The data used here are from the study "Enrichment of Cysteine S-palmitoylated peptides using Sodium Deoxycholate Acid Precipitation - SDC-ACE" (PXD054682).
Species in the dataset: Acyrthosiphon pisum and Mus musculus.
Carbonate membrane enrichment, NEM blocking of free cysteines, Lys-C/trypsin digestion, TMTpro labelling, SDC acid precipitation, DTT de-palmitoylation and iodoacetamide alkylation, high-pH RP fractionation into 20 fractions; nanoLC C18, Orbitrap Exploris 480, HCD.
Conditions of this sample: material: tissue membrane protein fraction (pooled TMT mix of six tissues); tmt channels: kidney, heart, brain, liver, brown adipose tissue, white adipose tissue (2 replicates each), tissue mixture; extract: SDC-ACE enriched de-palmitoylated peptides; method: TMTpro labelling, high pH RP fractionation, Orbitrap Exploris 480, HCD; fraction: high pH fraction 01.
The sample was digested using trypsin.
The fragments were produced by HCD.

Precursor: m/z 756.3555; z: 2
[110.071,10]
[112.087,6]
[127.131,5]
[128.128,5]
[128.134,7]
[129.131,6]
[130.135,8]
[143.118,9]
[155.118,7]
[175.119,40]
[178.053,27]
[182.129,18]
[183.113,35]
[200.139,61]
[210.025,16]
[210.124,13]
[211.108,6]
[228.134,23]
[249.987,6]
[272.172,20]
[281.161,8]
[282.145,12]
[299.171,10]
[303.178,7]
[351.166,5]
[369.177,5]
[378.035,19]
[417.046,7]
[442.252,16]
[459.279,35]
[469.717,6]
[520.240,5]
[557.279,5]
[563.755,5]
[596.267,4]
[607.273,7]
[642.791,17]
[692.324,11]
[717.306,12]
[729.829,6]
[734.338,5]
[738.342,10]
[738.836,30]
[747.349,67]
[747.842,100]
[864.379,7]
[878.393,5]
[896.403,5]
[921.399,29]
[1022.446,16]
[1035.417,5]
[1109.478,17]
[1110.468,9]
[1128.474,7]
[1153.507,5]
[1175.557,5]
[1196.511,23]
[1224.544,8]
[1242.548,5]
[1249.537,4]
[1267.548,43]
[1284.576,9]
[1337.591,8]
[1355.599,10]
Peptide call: QVASSTGFC(+57.02)DQRR (99%)
PTMs: carbamidomethylation on C9
Precursor mass error: +1.2 ppm
Bonds covered: 9 of 12
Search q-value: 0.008
Organism: Mus musculus
Residues whose order the peaks leave open: G7-F8, C9-D10, Q11-R12
Labelled peaks: y1 (175.119), y3 (459.279), y5 (734.338), y7++ (469.717), y8++ (520.240), y9++ (563.755), y10++ (607.273), y11 (1284.576), y11++ (642.791), y12++ (692.324), b2 (228.134), b3 (299.171), b12 (1337.591), y3-NH3 (442.252), y4-NH3 (557.279), y5-NH3 (717.306), y6-NH3 (864.379), y7-NH3 (921.399), y8-NH3 (1022.446), y9-NH3 (1109.478), y10-NH3 (1196.511), y11-NH3 (1267.548), b2-H2O (210.124), b2-NH3 (211.108), b3-H2O (281.161), b3-NH3 (282.145), b4-NH3 (369.177), b10-H2O (1035.417), a2 (200.139), p-H2O++ (747.349), p-NH3++ (747.842), R-NH3 immonium (112.087)